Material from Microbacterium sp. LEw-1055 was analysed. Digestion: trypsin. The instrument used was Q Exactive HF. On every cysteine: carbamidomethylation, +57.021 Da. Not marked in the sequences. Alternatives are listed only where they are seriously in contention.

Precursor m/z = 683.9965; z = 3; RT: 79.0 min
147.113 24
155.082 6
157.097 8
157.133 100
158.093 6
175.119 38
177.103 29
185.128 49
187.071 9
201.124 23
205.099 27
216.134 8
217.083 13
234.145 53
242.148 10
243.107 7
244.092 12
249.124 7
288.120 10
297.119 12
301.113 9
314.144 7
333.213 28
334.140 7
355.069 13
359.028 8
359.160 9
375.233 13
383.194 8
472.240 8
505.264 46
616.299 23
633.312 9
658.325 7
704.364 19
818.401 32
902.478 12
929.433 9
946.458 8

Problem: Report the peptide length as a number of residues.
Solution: Length: 20 residues.

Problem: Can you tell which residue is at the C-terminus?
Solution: Lysine, symbol K.

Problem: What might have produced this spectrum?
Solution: ALTDAGFEADIQNAQGDVSK, probability 99%

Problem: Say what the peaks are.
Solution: {"147.11": "y1", "157.13": "a2", "177.10": "internal-GF-CO", "185.13": "b2", "187.07": "internal-DA", "205.10": "internal-GF", "216.13": "y2-H2O", "217.08": "internal-TD", "234.15": "y2", "242.15": "internal-IQ", "243.11": "internal-QN", "244.09": "internal-DAG", "288.12": "internal-TDA", "301.11": "internal-QGD", "314.14": "internal-QNA", "333.21": "y3", "334.14": "internal-GFE", "383.19": "b4-H2O", "472.24": "b5", "505.26": "y5", "616.30": "y6-NH3", "658.33": "b7-H2O", "704.36": "y7", "818.40": "y8", "929.43": "y9-NH3", "946.46": "y9"}

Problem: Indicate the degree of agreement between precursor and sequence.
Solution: From the calculated m/z, 683.9956, an error of +1.3 ppm follows.